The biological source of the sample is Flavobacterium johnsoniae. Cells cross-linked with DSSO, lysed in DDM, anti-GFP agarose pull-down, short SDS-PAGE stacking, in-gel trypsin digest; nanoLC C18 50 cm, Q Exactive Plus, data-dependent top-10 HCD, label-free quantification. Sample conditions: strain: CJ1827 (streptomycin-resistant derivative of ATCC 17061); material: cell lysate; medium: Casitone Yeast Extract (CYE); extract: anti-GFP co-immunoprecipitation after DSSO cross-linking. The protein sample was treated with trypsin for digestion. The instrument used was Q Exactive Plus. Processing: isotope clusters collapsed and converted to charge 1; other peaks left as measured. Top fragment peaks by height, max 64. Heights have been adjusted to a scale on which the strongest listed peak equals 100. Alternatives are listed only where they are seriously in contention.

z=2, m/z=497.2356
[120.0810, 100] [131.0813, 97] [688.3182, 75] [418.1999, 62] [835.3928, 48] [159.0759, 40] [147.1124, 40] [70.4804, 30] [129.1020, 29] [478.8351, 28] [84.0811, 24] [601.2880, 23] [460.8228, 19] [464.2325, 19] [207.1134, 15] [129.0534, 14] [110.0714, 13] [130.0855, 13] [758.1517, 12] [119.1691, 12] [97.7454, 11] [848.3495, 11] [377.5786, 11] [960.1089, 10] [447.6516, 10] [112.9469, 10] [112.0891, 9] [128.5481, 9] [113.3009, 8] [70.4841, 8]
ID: SAFSHSTEK [99%]
Mods: none
Formula: C42H64N12O16
Calculated mass: 992.4563 Da
Precursor mass error: +0.3 ppm
Intensity explained: 72%
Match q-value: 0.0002
Neutral mass: 992.457 Da
Order not shown by the fragments: S1-A2, S6-E8
Peak annotations:
- Imm-K-NH3, 84.0811
- Imm-H, 110.0714
- Imm-F, 120.0810
- y1-H2O, 129.1020
- y1-NH3, 130.0855
- a2, 131.0813
- y1, 147.1124
- b2, 159.0759
- y7++, 418.1999
- y4, 464.2325
- y5, 601.2880
- y6, 688.3182
- y7, 835.3928